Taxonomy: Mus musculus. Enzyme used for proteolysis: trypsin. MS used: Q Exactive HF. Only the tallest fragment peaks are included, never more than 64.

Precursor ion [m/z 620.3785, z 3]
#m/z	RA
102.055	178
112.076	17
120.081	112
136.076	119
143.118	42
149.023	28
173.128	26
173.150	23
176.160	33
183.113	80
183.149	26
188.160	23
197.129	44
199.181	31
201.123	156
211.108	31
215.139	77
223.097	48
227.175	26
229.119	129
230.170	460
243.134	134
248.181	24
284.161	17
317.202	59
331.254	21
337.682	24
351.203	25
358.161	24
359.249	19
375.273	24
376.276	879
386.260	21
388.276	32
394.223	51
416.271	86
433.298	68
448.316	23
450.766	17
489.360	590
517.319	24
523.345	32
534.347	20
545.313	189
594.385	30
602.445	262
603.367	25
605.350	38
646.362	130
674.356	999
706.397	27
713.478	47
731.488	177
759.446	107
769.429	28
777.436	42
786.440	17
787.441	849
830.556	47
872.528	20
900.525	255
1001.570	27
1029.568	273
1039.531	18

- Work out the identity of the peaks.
  376.276 (y1 +K[TMT6plex]), 489.360 (y2 +L), 602.445 (y3 +L), 731.488 (y4 +E), 830.556 (y5 +V), 317.202 (b1 +[TMT6plex]-S), 416.271 (b2 +V), 545.313 (b3 +E), 674.356 (b4 +E), 787.441 (b5 +L), 900.525 (b6 +L), 1029.568 (b7 +E), 359.249 (y1-NH3), 713.478 (y4-H2O), 769.429 (b5-H2O), 388.276 (a2), 517.319 (a3), 646.362 (a4), 759.446 (a5), 872.528 (a6), 1001.570 (a7), 199.181 (int LL-CO), 201.123 (int VE-CO), 211.108 (int VE-H2O), 215.139 (int EL-CO), 227.175 (int LL), 229.119 (int VE), 243.134 (int EL), 358.161 (int VEE), 102.055 (immonium E), 230.170 (cleaved tag)

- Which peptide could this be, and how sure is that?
  [TMT6plex]-SVEELLEVELLK[TMT6plex]
ID confidence: 0.99
Alternative assignments: -

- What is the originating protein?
  Kinectin (Ktn1, Q61595), residues 815 to 826.

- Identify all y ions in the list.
  y1, y2, y3, y4 and y5.

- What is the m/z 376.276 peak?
  The peak at m/z 376.276 is the ion y1, which here means the last residue (K), charge 1+.